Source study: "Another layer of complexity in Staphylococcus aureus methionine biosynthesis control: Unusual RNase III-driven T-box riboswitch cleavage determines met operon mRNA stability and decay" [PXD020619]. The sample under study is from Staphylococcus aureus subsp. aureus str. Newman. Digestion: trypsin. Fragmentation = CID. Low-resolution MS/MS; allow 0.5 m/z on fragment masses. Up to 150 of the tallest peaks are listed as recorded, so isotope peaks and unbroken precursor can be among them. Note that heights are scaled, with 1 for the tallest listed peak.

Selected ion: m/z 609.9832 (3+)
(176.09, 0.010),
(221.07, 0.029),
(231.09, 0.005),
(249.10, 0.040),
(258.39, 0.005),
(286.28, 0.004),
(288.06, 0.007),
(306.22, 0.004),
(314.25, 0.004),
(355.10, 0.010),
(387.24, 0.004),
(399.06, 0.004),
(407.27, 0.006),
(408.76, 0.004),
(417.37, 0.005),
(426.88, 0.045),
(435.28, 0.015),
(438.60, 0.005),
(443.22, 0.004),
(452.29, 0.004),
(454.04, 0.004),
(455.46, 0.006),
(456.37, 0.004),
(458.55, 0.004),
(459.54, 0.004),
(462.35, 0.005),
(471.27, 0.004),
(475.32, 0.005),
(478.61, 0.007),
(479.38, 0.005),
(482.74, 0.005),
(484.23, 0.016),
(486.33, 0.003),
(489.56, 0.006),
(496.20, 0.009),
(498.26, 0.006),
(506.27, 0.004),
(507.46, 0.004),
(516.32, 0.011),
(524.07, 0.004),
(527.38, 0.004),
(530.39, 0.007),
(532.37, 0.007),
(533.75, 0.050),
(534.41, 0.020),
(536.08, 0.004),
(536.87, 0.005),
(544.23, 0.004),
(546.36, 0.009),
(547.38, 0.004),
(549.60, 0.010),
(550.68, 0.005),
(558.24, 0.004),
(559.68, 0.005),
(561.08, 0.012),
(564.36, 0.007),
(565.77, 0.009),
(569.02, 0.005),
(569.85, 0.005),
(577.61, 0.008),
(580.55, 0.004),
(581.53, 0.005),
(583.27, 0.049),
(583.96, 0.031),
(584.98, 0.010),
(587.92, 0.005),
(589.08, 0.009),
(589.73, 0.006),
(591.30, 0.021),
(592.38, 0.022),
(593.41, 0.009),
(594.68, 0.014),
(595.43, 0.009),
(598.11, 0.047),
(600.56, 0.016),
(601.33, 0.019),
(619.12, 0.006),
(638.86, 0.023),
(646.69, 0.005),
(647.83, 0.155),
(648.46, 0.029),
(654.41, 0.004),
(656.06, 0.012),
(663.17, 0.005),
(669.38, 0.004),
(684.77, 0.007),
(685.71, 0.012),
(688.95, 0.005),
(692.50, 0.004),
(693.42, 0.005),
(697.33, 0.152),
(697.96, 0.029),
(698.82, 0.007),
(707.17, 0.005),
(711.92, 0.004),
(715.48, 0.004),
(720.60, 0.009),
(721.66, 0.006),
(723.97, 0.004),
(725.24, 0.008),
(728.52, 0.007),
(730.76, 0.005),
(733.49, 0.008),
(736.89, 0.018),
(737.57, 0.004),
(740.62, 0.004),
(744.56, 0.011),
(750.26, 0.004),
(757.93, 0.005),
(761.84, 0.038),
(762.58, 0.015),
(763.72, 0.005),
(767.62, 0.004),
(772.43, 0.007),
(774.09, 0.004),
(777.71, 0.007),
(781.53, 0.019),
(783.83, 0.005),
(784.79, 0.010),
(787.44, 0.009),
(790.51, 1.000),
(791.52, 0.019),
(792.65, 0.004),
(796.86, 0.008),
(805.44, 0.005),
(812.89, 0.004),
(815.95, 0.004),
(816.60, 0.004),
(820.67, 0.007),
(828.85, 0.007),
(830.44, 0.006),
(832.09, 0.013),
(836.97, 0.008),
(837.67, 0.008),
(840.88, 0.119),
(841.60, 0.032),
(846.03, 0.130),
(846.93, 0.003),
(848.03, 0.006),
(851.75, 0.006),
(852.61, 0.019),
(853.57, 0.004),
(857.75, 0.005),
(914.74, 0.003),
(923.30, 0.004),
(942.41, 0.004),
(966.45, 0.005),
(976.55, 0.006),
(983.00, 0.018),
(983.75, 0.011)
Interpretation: FTGEVEVVDGGFR[Label:13C(6)15N(4)]VNGK[Label:13C(6)15N(2)]
Conf.: 0.99
Modified residues: a heavy SILAC label on R13 and a heavy SILAC label on K17
Molecular formula: C68[13C]12H124N16[15N]6O26
Monoisotopic mass: 1826.9282 Da
Backbone bonds with an ion: 9 of 16
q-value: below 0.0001
Order taken from the database: V8-D9, G10-F12, R13-K17
Explained peaks: a2 221.07; b2 249.10; y8^2 426.88; y10^2 533.75; y11^2 583.27; y5 591.30; y12-18^2 638.86; y12^2 647.83; y13^2 697.33; y14^2 761.84; y15^2 790.51; y16^2 840.88